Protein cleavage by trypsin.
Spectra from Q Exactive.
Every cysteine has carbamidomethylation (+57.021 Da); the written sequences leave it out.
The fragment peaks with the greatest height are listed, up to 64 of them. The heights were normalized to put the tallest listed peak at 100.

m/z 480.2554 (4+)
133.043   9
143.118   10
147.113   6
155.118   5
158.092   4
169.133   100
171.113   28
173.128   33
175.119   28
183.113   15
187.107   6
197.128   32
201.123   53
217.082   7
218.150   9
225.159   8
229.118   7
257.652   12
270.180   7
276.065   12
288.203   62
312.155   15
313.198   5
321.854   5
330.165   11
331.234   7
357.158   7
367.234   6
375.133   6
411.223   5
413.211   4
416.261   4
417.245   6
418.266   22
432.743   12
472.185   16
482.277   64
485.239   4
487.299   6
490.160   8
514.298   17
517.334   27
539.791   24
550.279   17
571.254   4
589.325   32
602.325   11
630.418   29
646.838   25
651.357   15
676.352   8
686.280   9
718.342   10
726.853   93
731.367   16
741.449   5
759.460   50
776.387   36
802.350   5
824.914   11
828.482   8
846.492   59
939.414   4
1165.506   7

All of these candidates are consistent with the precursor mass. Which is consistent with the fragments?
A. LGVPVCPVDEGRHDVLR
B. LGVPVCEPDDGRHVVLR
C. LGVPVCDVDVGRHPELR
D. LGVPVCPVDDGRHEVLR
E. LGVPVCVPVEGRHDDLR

Candidate C, LGVPVCDVDVGRHPELR.

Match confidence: almost certain
Annotation: 133.04 immonium C(cam); 143.12 a2; 158.09 y1-NH3; 169.13 int VP-CO; 171.11 b2; 175.12 y1; 197.13 int VP; 257.65 y4 2+; 270.18 b3; 276.07 int CD; 288.20 y2; 313.20 int VGR; 321.85 y8 3+; 357.16 int PVC; 367.23 b4; 375.13 int VCD; 417.25 y3; 432.74 y7 2+; 472.19 int PVCD; 482.28 y8 2+; 490.16 int CDVD; 514.30 y4; 539.79 y9 2+; 550.28 y14 3+; 571.25 int PVCDV; 589.33 y10 2+; 646.84 y11 2+; 651.36 y5; 686.28 int PVCDVD; 718.34 y12-NH3 2+; 726.85 y12 2+; 776.39 y13 2+; 824.91 y14 2+
Probably co-isolated: DLEDALQR/2 at m/z 480.24, with 229.12 b2; 416.26 y3; 487.30 y4; 602.33 y5; 731.37 y6